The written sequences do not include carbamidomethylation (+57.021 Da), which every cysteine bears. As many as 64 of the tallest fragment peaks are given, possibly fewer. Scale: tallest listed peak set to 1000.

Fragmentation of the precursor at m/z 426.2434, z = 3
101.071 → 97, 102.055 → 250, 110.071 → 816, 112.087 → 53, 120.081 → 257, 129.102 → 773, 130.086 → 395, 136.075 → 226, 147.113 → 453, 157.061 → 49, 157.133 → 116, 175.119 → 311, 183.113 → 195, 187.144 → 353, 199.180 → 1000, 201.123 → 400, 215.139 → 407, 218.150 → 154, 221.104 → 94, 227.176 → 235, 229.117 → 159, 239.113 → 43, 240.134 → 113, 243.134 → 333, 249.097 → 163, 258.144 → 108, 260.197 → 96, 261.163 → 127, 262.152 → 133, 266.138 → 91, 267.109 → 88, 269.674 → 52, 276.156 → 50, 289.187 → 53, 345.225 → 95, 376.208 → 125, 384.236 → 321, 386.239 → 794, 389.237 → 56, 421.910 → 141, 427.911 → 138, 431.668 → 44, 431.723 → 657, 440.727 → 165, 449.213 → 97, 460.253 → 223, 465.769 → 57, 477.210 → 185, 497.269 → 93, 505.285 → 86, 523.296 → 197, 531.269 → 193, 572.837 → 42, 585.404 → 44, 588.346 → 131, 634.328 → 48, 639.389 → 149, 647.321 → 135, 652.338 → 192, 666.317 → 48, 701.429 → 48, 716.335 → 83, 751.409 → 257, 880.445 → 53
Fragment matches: 147.113 (y1), 218.150 (y2), 289.187 (y3), 386.239 (y4), 523.296 (y5), 262.152 (y5^2), 652.338 (y6), 751.409 (y7), 376.208 (y7^2), 880.445 (y8), 440.727 (y8^2), 497.269 (y9^2), 129.102 (y1-H2O), 130.086 (y1-NH3), 201.123 (y2-NH3), 634.328 (y6-H2O), 431.723 (y8-H2O^2), 240.134 (int(PAA)), 102.055 (imm. E), 110.071 (imm. H)
Proposed peptide: (ac)-KLLEVEHPAAK [0.85]
PTMs: acetylation on the N-terminus; Elemental formula: C58H97N15O17; Mass error: -8.1 ppm; Bond coverage: 9 of 10; From protein: T-complex protein 1 subunit alpha (TCP1, P17987); Position in protein: 63-73; Species: Homo sapiens

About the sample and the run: The specimen is from Homo sapiens. Conditions of this sample: strain: primary erythroid progenitor (CFU-E) cells; material: whole cell lysate; clinical group: healthy donor; treatment: unstimulated, growth factor deprived; method: label-free LC-MS/MS, Q Exactive. Tandem mass spectra were obtained by HCD.